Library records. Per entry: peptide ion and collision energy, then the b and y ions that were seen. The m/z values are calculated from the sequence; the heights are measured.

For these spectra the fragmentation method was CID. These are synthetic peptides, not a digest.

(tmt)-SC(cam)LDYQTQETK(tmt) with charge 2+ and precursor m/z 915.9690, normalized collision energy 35
m=705.3439 h=100 <b4>
m=1126.5941 h=75 <y7>
m=477.3234 h=32 <y2>
m=1354.7052 h=24 <y9>
m=835.4723 h=23 <y5>
m=996.4658 h=20 <b6>
m=1241.6211 h=16 <y8>
m=868.4072 h=13 <b5>
m=606.3660 h=12 <y3>
m=376.2757 h=10 <y1>
m=734.4246 h=10 <y4>
m=963.5308 h=10 <y6>
m=1225.5720 h=9 <b8>
m=590.3170 h=8 <b3>
m=1097.5134 h=7 <b7>
m=1455.6624 h=7 <b10>
m=1514.7358 h=6 <y10>
m=317.2022 h=3 <b1>
m=563.8007 h=1 <y7++>

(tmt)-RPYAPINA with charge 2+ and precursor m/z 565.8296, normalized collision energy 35
m=521.3058 h=100 <b7++>
m=464.2843 h=26 <b6++>
m=407.7423 h=14 <b5++>
m=927.5613 h=13 <b6>
m=717.4245 h=12 <b4>
m=414.2347 h=8 <y4>
m=386.2713 h=7 <b1>
m=646.3874 h=5 <b3>
m=204.0979 h=4 <y2>
m=359.2159 h=4 <b4++>
m=485.2718 h=4 <y5>
m=745.3879 h=4 <y7>
m=483.3241 h=3 <b2>
m=317.1819 h=1 <y3>
m=648.3351 h=1 <y6>
m=814.4773 h=1 <b5>

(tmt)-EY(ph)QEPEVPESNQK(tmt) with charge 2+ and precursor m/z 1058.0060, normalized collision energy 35
m=931.5046 h=100 <y6>
m=1184.5074 h=68 <b7>
m=859.3436 h=56 <b4>
m=1256.6685 h=48 <y9>
m=1085.4390 h=21 <b6>
m=1030.5730 h=18 <y7>
m=705.4092 h=15 <y4>
m=730.3010 h=10 <b3>
m=1410.6028 h=7 <b9>
m=1385.7109 h=5 <y10>
m=376.2757 h=4 <y1>
m=602.2424 h=4 <b2>
m=359.2128 h=3 <b1>
m=504.3343 h=3 <y2>
m=618.3773 h=3 <y3>
m=1739.7363 h=3 <b12>
m=834.4518 h=2 <y5>
m=956.3964 h=2 <b5>
m=1159.6156 h=2 <y8>
m=1513.7695 h=2 <y11>
m=1611.6777 h=2 <b11>
m=1756.7992 h=2 <y12>
m=1497.6348 h=1 <b10>

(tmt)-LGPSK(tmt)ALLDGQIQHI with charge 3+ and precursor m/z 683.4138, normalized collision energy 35
m=890.5403 h=100 <b13++>
m=769.9689 h=48 <b11++>
m=826.5110 h=40 <b12++>
m=563.3734 h=14 <b7++>
m=619.9155 h=10 <b8++>
m=269.1608 h=9 <y2>
m=695.3835 h=8 <y6>
m=506.8314 h=6 <b6++>
m=853.4935 h=5 <y14++>
m=471.3128 h=4 <b5++>
m=705.9397 h=4 <b10++>
m=343.2543 h=3 <b1>
m=397.2194 h=2 <y3>
m=400.2757 h=2 <b2>
m=510.3035 h=2 <y4>
m=810.4105 h=1 <y7>
m=1012.6555 h=1 <b6>

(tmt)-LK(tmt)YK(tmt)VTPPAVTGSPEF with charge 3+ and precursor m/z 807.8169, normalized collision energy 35
m=1015.6345 h=100 <b13++>
m=893.0839 h=39 <b10++>
m=710.9784 h=30 <b6++>
m=943.6077 h=28 <b11++>
m=392.1816 h=18 <y3>
m=972.1185 h=15 <b12++>
m=1001.4938 h=14 <y10>
m=843.5497 h=11 <b9++>
m=637.2828 h=4 <y6>
m=660.4545 h=4 <b5++>
m=1128.6821 h=4 <b15++>
m=479.2137 h=2 <y4>
m=1420.9495 h=2 <b6>
m=610.9203 h=1 <b4++>
m=736.3512 h=1 <y7>

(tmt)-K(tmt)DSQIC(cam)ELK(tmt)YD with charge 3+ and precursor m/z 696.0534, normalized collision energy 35
m=351.7312 h=100 <b2++>
m=459.2765 h=76 <b4++>
m=660.3551 h=53 <b7++>
m=716.8972 h=39 <b8++>
m=654.3660 h=37 <y3>
m=595.8338 h=35 <b6++>
m=767.4501 h=33 <y4>
m=1056.5233 h=33 <y6>
m=515.8185 h=29 <b5++>
m=896.4927 h=26 <y5>
m=1384.6980 h=20 <y9>
m=395.2472 h=16 <b3++>
m=702.4550 h=14 <b2>
m=917.5457 h=14 <b4>
m=1169.6074 h=12 <y7>
m=1030.6298 h=10 <b5>
m=587.4281 h=8 <b1>
m=294.2177 h=6 <b1++>
m=895.5261 h=6 <b9++>
m=789.4871 h=4 <b3>
m=528.7653 h=2 <y6++>
m=750.3661 h=2 <y10++>
m=1297.6660 h=2 <y8>
m=1319.7030 h=2 <b7>
m=1432.7870 h=2 <b8>

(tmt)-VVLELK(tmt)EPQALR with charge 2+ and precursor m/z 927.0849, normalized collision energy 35
m=584.3515 h=100 <y5>
m=1269.8182 h=94 <b7>
m=670.4337 h=43 <b4>
m=1524.9312 h=41 <y11>
m=1183.7361 h=40 <y8>
m=1312.7786 h=34 <y9>
m=1425.8627 h=33 <y10>
m=783.5178 h=31 <b5>
m=713.3940 h=30 <y6>
m=1070.6520 h=28 <y7>
m=428.3070 h=27 <b2>
m=840.0290 h=25 <b11++>
m=1140.7756 h=25 <b6>
m=1679.0508 h=25 <b11>
m=329.2386 h=19 <b1>
m=541.3911 h=19 <b3>
m=762.9692 h=18 <y11++>
m=747.9684 h=17 <b9++>
m=592.3716 h=16 <y8++>
m=635.4128 h=9 <b7++>
m=1494.9296 h=6 <b9>
m=1565.9667 h=6 <b10>
m=656.8929 h=5 <y9++>
m=359.2401 h=4 <y3>
m=570.8915 h=4 <b6++>
m=1366.8710 h=3 <b8>
m=487.2987 h=2 <y4>
m=535.8296 h=2 <y7++>
m=683.9391 h=2 <b8++>